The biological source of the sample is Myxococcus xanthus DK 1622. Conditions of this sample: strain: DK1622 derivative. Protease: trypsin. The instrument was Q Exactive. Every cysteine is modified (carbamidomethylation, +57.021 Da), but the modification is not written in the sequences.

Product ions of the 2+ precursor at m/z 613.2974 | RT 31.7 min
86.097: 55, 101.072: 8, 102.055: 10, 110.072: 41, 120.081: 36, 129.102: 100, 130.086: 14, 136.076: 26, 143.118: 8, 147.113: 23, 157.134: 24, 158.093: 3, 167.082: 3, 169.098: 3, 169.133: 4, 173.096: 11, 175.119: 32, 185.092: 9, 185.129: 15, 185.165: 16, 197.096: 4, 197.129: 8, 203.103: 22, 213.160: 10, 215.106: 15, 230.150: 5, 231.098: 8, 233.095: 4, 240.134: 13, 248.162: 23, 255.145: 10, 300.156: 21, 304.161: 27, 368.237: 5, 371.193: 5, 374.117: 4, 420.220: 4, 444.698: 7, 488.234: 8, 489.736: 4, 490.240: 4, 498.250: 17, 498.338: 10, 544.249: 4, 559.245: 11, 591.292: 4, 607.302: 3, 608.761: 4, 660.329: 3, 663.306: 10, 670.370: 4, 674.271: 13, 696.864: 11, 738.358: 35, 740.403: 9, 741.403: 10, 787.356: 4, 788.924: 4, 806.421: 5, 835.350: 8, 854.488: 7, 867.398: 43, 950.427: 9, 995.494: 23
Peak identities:
| m/z | ion |
|---|---|
| 175.12 | y1 +R |
| 304.16 | y2 +E |
| 490.24 | y3 +W |
| 591.29 | y4 +T |
| 738.36 | y5 +F |
| 867.40 | y6 +E |
| 995.49 | y7 +K |
| 498.25 | y7++ |
| 231.10 | b2 +TE |
| 488.23 | b4 +KE |
| 158.09 | y1-NH3 |
| 489.74 | y7-NH3++ |
| 203.10 | a2 |
| 102.06 | imm E |
| 120.08 | imm F |
Putative IDs:
* TEKEFTWER | almost certain, 99%
Calculated mass: 1224.5775 Da | Bond coverage: 7 of 8 | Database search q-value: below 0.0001 | Source protein: S-adenosylmethionine synthase (metK, Q1CY83) | Location: 362-370